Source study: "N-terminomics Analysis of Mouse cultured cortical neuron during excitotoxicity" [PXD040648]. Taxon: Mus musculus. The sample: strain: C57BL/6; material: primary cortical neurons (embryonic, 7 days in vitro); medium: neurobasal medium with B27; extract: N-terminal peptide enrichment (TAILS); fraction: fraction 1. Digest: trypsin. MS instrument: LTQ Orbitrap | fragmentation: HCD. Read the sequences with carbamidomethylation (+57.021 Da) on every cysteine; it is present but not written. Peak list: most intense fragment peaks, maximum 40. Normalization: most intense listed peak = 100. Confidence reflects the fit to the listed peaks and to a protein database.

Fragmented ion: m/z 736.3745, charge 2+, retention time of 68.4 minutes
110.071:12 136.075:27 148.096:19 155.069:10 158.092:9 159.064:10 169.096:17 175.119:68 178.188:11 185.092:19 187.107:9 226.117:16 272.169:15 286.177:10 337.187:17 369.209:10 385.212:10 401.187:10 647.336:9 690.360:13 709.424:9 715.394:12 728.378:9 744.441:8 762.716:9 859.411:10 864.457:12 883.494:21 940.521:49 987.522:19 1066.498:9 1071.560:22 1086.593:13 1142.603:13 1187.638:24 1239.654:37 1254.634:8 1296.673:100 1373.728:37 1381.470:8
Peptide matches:
#1 [Dimethyl]-M[Oxidation]GPAMGPALGAGIER	high, 90%
PTMs: dimethylation on the N-terminus and oxidation on M1
Calculated mass: 1470.7323 Da
Matched intensity: 52%
Bond coverage: 7 of 14
Protein match: Heterogeneous nuclear ribonucleoprotein M (Hnrnpm, Q9D0E1)
Protein positions: 591-605
Ions assigned: y1-NH3 at 158.092; b2-CH4SO at 169.096; y1 at 175.119; int(GPA) at 226.117; b4-CH4SO at 337.187; y8-NH3²⁺ at 385.212; b4 at 401.187; y9 at 883.494; y10 at 940.521; y11 at 1071.560; y12 at 1142.603; y13 at 1239.654; y14 at 1296.673